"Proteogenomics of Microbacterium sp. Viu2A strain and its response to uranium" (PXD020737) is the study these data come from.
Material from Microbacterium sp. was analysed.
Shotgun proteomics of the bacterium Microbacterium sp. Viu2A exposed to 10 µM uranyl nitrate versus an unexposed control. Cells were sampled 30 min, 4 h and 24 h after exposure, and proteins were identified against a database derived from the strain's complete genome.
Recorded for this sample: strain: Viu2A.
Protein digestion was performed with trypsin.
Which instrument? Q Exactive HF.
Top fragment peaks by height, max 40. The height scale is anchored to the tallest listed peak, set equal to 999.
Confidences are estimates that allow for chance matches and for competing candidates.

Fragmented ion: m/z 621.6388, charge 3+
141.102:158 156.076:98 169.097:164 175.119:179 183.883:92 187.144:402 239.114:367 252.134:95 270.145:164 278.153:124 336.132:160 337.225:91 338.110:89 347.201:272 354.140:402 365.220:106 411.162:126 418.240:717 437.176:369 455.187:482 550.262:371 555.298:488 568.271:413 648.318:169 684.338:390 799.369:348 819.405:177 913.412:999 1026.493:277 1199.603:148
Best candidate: TDHTLPATINDEHATAR
Est. probability: 99%
Elemental formula: C77H123N25O29 | Precursor error: +1.5 ppm | Share of listed intensity explained: 86% | Backbone bonds with an ion: 11 of 16 | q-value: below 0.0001
Assigned peaks: 913.412 y8, 418.240 y4, 555.298 y5, 455.187 b4, 568.271 b5, 354.140 b3, 684.338 y6, 550.262 b5-H2O, 437.176 b4-H2O, 239.114 int HT, 799.369 y7, 1026.493 y9, 347.201 y3, 175.119 y1, 819.405 b8-H2O, 648.318 y12^2, 169.097 int PA, 270.145 int PAT, 336.132 b3-H2O, 141.102 int PA-CO, 278.153 y5^2, 252.134 int PAT-H2O